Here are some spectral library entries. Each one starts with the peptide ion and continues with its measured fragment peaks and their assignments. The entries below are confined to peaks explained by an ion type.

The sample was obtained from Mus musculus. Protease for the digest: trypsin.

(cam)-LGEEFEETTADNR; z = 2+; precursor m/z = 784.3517
576.282=172 y5
633.287=147 b5
762.330=306 b6
775.347=141 precursor-18(2+)
775.856=261 precursor-18(2+) 13C
806.368=999 y7
891.383=115 b7
935.404=687 y8
1082.467=119 y9
1211.505=140 y10
1340.553=89 y11
1397.555=116 y12
Posterior probability: 85%